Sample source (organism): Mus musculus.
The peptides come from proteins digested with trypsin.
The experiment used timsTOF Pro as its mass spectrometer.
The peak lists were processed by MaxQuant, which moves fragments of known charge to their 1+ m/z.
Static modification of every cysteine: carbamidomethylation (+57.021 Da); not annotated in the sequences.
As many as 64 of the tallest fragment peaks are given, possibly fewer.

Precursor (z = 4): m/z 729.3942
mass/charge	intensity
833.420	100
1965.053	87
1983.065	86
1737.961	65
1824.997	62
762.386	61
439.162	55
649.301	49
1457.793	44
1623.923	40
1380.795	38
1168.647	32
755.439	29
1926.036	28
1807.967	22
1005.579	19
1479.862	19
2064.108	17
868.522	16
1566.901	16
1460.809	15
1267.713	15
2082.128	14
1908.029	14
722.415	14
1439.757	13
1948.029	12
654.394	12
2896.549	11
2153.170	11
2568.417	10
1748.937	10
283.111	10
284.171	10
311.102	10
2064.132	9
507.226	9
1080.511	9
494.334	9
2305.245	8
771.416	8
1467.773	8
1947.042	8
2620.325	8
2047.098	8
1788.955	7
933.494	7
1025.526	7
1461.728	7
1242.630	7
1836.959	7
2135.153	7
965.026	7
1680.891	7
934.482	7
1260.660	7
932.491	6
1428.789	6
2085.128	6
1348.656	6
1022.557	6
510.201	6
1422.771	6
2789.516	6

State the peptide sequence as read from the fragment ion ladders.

Precursor: m/z 729.3942; charge: 4+; neutral mass: 2913.548 Da.

y series, C-terminal end first, starting from the mass of water plus a proton (19.018):
y2 284.171: +265.153 = possibly H + K
y(n) 654.394: +370.223 = unidentified residues
y(n) 755.439: +101.045 = T
y(n) 868.522: +113.083 = L/I
y(n) 1005.579: +137.057 = H
y(n) 1168.647: +163.068 = Y
y(n) 1267.713: +99.066 = V
y(n) 1380.795: +113.082 = L/I
y(n) 1479.862: +99.067 = V
y(n) 1566.901: +87.039 = S
y(n) 1623.923: +57.022 = G
y(n) 1737.961: +114.038 = N
y(n) 1824.997: +87.036 = S
y(n) 1926.036: +101.039 = T
y(n) 1983.065: +57.029 = G
y(n) 2082.128: +99.063 = V
y(n) 2153.170: +71.042 = A
From the last y ion to the whole peptide (MH+): 761.38 = unidentified residues

b ions read from the N-terminal end; the starting point is a proton (1.007):
b2 311.102: +310.095 = possibly M(+15.99) + Y
b3 439.162: +128.060 = Q
b5 649.301: +210.139 = possibly L/I + P
b6 762.386: +113.085 = L/I
b7 833.420: +71.034 = A
b8 932.491: +99.071 = V
b(n) 1348.656: +416.165 = unidentified residues

Reading, N- to C-terminus: [310.095 Da]Q[210.139 Da]LAVGTSNGSVLVYHLT[370.223 Da][265.153 Da] (unresolved stretches are given as masses). Each L may be isoleucine.

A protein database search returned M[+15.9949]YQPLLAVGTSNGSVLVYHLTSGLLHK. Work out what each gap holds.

- M[+15.9949]Y: calculated 310.099, observed 310.095
- PL: calculated 210.137, observed 210.139
- SGLL: calculated 370.222, observed 370.223
- HK: calculated 265.154, observed 265.153
Calculated mass 2913.542 Da; observed 2913.548 Da.

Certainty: 99%
Interpreted peaks: {"a2": 283.111, "y2": 284.171, "b2": 311.102, "b3": 439.162, "int PLLAV": 494.334, "b5": 649.301, "y6": 654.394, "y7": 755.439, "b6": 762.386, "b7": 833.420, "y8": 868.522, "b8": 932.491, "b8 M+1": 933.494, "y9": 1005.579, "y10": 1168.647, "y11": 1267.713, "b13": 1348.656, "y12": 1380.795, "y13": 1479.862, "y14": 1566.901, "y15": 1623.923, "y16": 1737.961, "y17-NH3": 1807.967, "y17": 1824.997, "y18-H2O": 1908.029, "y18": 1926.036, "y19-H2O": 1965.053, "y19": 1983.065, "y20-H2O": 2064.132, "y20": 2082.128, "y21-H2O": 2135.153, "y21": 2153.170}